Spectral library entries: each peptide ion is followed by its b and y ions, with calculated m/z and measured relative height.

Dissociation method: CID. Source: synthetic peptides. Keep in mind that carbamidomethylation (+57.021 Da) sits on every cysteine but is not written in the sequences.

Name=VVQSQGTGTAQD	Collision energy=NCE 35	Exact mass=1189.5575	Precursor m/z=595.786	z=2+
#Mass	Intensity	Annotation
199.144	43	b2
262.103	158	y2
327.203	316	b3
333.140	141	y3
414.235	165	b4
434.188	66	y4
491.210	542	y5
542.293	949	b5
599.315	4	b6
649.279	1000	y7
700.362	604	b7
757.384	69	b8
777.337	200	y8
858.432	248	b9
864.369	489	y9
929.469	253	b10
992.428	27	y10
1057.527	26	b11
//

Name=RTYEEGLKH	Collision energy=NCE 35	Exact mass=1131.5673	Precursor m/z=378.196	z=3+
#Mass	Intensity	Annotation
142.589	2	y2^2+
156.077	512	y1
199.132	39	y3^2+
211.113	3	b3^2+
227.642	617	y4^2+
258.156	99	b2
275.635	26	b4^2+
284.172	342	y2
292.164	420	y5^2+
340.156	37	b5^2+
356.685	60	y6^2+
397.256	58	y3
421.219	534	b3
425.209	8	b7^2+
438.217	41	y7^2+
454.277	390	y4
488.740	38	y8^2+
489.256	45	b8^2+
550.262	1000	b4
583.320	131	y5
679.305	195	b5
712.362	14	y6
736.326	45	b6
849.410	74	b7
875.426	3	y7
977.505	1	b8
//

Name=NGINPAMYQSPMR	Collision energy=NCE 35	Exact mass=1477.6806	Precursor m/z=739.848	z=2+
#Mass	Intensity	Annotation
285.156	223	b3
306.159	4	y2
399.199	145	b4
403.212	81	y3
490.244	233	y4
492.225	4	y8^2+
496.251	10	b5
540.752	122	y9^2+
567.289	42	b6
597.773	240	y10^2+
618.303	131	y5
654.315	42	y11^2+
682.826	45	y12^2+
698.329	93	b7
781.366	365	y6
861.392	45	b8
912.407	155	y7
983.444	63	y8
989.451	110	b9
1076.483	61	b10
1080.496	1000	y9
1173.536	1	b11
1194.539	654	y10
1304.576	15	b12
1307.624	5	y11
//

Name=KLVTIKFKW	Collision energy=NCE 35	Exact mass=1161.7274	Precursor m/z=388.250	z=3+
#Mass	Intensity	Annotation
167.100	8	y2^2+
171.131	29	b3^2+
205.097	583	y1
240.634	48	y3^2+
242.186	53	b2
278.197	35	b5^2+
304.681	167	y4^2+
333.192	47	y2
342.244	167	b6^2+
361.223	89	y5^2+
411.747	115	y6^2+
415.779	40	b7^2+
442.302	97	b4
461.281	288	y7^2+
479.826	538	b8^2+
480.261	1000	y3
517.823	900	y8^2+
555.386	78	b5
608.355	131	y4
683.481	8	b6
721.440	21	y5
822.487	67	y6
830.550	39	b7
958.645	1	b8
//

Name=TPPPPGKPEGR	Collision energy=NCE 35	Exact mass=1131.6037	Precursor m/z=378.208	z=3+
#Mass	Intensity	Annotation
175.119	1	y1
181.095	6	y3^2+
199.108	76	b2
229.622	15	y4^2+
232.140	7	y2
293.669	1	y5^2+
296.160	7	b3
322.180	1	y6^2+
338.195	7	b7^2+
361.183	2	y3
370.706	16	y7^2+
386.721	1	b8^2+
393.213	1	b4
419.233	107	y8^2+
451.243	4	b9^2+
458.236	20	y4
467.759	1000	y9^2+
479.753	1	b10^2+
490.266	1	b5
516.285	21	y10^2+
547.287	6	b6
586.331	1	y5
643.352	1	y6
675.382	2	b7
740.405	5	y7
837.458	1	y8
//